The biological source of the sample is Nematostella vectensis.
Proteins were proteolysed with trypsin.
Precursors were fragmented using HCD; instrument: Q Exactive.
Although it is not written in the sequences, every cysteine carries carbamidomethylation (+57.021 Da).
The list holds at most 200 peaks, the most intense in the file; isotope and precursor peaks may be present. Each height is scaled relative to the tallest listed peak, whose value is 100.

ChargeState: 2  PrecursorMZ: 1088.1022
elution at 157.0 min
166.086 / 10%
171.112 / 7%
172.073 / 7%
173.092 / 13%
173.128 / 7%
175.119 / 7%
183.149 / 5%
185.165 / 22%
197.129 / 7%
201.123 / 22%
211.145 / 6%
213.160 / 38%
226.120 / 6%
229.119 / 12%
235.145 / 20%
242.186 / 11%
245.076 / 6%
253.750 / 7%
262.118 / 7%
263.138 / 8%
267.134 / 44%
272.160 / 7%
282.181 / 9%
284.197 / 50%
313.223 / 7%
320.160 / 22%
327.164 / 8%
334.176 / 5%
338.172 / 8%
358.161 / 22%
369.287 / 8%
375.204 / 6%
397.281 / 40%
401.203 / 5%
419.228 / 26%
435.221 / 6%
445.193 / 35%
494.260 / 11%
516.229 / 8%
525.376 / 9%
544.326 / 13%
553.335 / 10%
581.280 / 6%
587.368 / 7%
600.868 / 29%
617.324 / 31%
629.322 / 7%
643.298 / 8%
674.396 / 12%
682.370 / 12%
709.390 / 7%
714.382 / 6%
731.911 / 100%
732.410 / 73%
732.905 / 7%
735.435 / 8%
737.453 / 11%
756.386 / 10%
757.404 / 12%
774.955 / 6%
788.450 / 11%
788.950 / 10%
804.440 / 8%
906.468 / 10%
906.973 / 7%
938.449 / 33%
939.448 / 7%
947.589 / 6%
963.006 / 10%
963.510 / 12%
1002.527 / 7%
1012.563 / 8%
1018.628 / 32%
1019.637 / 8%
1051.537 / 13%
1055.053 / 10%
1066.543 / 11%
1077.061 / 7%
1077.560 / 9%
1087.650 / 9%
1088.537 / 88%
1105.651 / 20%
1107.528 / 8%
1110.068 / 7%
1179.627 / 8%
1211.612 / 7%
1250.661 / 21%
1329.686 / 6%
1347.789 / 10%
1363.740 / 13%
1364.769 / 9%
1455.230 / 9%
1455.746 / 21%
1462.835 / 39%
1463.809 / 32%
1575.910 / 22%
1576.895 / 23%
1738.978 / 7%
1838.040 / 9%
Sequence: VLALKPDPLASLEDIYVATF, probability 0.99
Modifications: none | Molecular formula: C103H163N21O30 | Calculated mass: 2174.1875 Da | Precursor error: +1.1 ppm | Share of listed intensity explained: 60% | From protein: Gasdermin pore forming domain-containing protein (NEMVEDRAFT_v1g248453, A7T146) | Position in protein: 448-467 | Observed mass: 2174.190 Da | Residues whose order the peaks leave open: V1-L2, P6-D7, P8-L9, L12-E13
Peaks accounted for: 166.086 y1 | 171.112 internal-VA | 173.092 internal-AT | 173.128 internal-SL-CO | 183.149 internal-PL-CO | 185.165 a2 | 201.123 internal-SL | 211.145 internal-PL | 213.160 b2 | 229.119 internal-DI | 235.145 internal-YV-CO | 242.186 internal-LK | 245.076 internal-ED | 263.138 internal-YV | 267.134 y2 | 272.160 internal-LAS | 282.181 internal-PLA | 284.197 b3 | 313.223 internal-ALK | 320.160 y3-H2O | 334.176 internal-YVA | 338.172 y3 | 358.161 internal-LED | 369.287 a4 | 397.281 b4 | 401.203 internal-ASLE | 419.228 y4-H2O | 435.221 internal-YVAT | 445.193 internal-SLED | 494.260 internal-PDPLA | 525.376 b5 | 544.326 b11-H2O 2+ | 553.335 b11 2+ | 600.868 b12-H2O 2+ | 674.396 b13 2+ | 731.911 b14 2+ | 732.410 b14 2+ 13C | 737.453 b7 | 788.450 b15 2+ | 788.950 b15 2+ 13C | 947.589 b9 | 1018.628 b10 | 1019.637 b10 13C | 1105.651 b11 | 1347.789 b13 | 1462.835 b14 | 1575.910 b15 | 1738.978 b16 | 1838.040 b17